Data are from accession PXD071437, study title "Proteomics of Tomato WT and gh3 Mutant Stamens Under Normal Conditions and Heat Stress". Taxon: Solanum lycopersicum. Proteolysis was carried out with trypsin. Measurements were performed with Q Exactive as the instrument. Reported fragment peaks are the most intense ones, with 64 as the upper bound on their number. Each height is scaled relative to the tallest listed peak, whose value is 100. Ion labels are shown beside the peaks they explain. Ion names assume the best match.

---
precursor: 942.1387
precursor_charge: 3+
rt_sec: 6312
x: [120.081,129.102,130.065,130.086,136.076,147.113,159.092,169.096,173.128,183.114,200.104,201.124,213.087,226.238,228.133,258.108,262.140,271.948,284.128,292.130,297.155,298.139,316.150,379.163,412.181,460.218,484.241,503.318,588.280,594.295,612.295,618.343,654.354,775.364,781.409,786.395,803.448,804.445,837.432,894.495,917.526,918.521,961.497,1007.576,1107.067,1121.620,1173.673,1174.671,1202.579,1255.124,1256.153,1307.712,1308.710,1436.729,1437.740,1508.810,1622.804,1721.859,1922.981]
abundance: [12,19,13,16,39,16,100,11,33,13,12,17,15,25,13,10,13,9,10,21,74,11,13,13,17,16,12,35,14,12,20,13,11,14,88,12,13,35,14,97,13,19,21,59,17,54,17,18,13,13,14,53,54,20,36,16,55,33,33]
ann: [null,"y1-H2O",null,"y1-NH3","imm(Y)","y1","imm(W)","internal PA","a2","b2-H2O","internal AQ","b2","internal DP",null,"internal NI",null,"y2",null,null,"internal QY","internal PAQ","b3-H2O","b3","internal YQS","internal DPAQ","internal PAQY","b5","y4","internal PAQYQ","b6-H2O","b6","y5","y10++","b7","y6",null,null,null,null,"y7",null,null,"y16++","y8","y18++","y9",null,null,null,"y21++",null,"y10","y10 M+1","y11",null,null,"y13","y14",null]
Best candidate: LSDPAQYQSIVDAEWNIIYDKLDK
Confidence: 99%
Mods: none
Elemental formula: C128H194N30O42
Monoisotopic mass: 2823.3967 Da
Precursor error: -0.9 ppm
Protein's organism: Solanum lycopersicum
Observed mass: 2823.394 Da